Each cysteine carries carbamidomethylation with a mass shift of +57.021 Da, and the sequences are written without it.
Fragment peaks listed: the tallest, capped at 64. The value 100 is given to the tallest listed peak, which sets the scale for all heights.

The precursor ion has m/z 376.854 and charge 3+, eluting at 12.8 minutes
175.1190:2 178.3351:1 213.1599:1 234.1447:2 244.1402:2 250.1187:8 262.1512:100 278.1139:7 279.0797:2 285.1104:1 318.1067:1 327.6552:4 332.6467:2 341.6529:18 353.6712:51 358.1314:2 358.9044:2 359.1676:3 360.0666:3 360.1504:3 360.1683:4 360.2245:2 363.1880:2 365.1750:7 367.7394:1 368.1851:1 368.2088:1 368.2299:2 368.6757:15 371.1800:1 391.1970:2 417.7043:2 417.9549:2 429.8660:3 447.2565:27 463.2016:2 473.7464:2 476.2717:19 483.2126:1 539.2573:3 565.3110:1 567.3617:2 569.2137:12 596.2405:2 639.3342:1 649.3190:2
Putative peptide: HMADNISNVK
Assignment confidence: 85%
PTMs: none | Elemental formula: C46H77N15O16S | Explained intensity: 19% | Backbone bonds with an ion: 3 of 9 | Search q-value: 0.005 | Protein match: 3-hexulose-6-phosphate synthase (SAV0570, Q99W39) | Location: 46-55 | Protein's organism: Staphylococcus aureus
Interpreted peaks: 285.1104 = b5²⁺; 332.6467 = b6-H2O²⁺; 341.6529 = b6²⁺; 360.2245 = y3; 371.1800 = parent-NH3³⁺; 447.2565 = y4; 483.2126 = b9-NH3²⁺; 569.2137 = b5

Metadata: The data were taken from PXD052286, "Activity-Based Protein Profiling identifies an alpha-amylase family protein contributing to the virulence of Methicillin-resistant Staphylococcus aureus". The biological material was derived from Staphylococcus aureus. Sample conditions: strain: USA300 JE2; material: cells; medium: tryptic soy agar with 100 mM MgCl2; time: 24 h growth; extract: streptavidin enrichment of probe-labelled proteins. For digestion, trypsin was used. The instrument in this experiment was LTQ Orbitrap; ions were fragmented by CID.